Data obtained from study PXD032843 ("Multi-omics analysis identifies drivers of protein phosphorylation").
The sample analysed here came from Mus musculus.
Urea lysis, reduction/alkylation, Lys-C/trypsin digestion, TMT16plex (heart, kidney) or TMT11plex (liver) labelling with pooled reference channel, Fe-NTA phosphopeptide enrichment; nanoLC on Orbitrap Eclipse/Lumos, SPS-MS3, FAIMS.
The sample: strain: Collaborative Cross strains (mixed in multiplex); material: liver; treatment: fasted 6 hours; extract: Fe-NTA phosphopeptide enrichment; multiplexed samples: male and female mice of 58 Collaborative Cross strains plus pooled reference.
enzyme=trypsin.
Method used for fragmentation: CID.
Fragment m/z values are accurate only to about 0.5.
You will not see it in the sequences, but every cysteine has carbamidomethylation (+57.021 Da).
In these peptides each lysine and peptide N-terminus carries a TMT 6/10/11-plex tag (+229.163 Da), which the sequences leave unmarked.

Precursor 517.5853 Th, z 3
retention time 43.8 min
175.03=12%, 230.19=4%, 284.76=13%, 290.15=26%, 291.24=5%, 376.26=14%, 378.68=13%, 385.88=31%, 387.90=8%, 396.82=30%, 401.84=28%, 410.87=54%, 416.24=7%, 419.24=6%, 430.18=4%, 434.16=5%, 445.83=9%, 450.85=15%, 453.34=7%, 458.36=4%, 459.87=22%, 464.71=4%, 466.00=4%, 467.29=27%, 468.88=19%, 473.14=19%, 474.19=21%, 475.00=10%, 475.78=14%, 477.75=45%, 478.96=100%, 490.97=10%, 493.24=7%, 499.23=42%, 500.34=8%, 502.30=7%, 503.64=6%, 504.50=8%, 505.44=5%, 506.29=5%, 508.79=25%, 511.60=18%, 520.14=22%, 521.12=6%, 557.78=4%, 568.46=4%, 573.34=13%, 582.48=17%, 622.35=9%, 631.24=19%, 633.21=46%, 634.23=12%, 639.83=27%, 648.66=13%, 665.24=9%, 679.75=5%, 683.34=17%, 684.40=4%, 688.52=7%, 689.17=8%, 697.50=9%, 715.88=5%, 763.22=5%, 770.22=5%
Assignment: SLS[Phospho]PSHLTEDR (prob. 0.90) or S[Phospho]LSPSHLTEDR (prob. 0.10)
Mods: phosphorylation on S3; Formula: C59[13C]4H105N17[15N]O25P; Precursor mass error: +0.0 ppm; Share of listed intensity explained: 51%; Bond coverage: 8 of 10; Protein's organism: Mus musculus; Neutral mass: 1549.734 Da; Order taken from the database: S1-L2, P4-S5
Annotated peaks (top candidate): 175.03 = y1 | 290.15 = y2 | 385.88 = y6++ | 410.87 = b6-H3PO4++ | 419.24 = y3 | 430.18 = b2 | 450.85 = b6-H2O++ | 459.87 = b6++ | 467.29 = b7-H3PO4++ | 477.75 = y8++ | 499.23 = b3-H3PO4 | 500.34 = b3-H3PO4 iso1 | 511.60 = parent-H2O+++ | 520.14 = y4 | 521.12 = y4 iso1 | 582.48 = b9-H3PO4++ | 622.35 = b9-H2O++ | 631.24 = b9++ | 633.21 = y5 | 634.23 = y5 iso1 | 639.83 = b10-H3PO4++ | 683.34 = b5-H3PO4 | 684.40 = b5-H3PO4 iso1 | 689.17 = b10++ | 770.22 = y6